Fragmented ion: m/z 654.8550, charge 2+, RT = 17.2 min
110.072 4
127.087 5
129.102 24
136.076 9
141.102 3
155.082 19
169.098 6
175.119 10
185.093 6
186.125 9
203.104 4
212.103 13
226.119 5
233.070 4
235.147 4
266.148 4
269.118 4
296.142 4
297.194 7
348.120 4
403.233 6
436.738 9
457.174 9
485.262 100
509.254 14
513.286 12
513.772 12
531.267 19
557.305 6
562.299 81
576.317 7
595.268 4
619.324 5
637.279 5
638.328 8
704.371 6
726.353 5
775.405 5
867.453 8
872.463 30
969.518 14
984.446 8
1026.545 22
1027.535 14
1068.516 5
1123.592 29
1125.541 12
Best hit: GKPGPPAQSSLGGR, 0.99
Molecular formula: C55H93N19O18; Precursor mass error: +0.6 ppm; Intensity explained: 61%; Measured neutral mass: 1307.695 Da; Order not shown by the fragments: G1-K2, S9-G13
Peak annotations:
485.262: y10²⁺
562.299: y12²⁺
872.463: y9
1123.592: y12
1026.545: y11
155.082: PG internal
969.518: y10
513.772: y11²⁺
175.119: y1
436.738: y9²⁺
186.125: b2
576.317: y6
704.371: y7
169.098: b2-NH3
127.087: PG-CO internal
775.405: y8
266.148: b3-NH3

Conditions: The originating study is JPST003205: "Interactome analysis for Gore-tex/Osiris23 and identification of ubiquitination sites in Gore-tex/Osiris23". Biological source: Drosophila melanogaster. Recorded for this sample: strain: Schneider 2 (S2) cells; material: cultured cells; medium: Sf-900II serum-free medium. Proteolysis: trypsin.